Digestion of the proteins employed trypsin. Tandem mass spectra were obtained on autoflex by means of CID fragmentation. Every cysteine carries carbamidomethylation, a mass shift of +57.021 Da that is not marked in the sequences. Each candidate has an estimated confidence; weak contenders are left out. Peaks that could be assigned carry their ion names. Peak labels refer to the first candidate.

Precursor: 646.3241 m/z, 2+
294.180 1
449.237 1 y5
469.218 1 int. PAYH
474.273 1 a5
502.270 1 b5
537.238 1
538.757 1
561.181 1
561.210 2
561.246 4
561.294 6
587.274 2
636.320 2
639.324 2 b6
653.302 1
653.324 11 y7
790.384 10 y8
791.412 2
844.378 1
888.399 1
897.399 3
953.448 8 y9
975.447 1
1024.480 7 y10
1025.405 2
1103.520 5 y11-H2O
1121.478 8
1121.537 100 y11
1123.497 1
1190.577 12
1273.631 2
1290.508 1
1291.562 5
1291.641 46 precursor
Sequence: GIPAYHGFGGTSK
ID confidence: confident, 99%
Could also be: none close
Monoisotopic mass: 1290.6357 Da; Error: -1.6 ppm; Share of listed intensity explained: 76%; Bond coverage: 6 of 12; Order taken from the database: G1-I2, G7-F8, G9-K13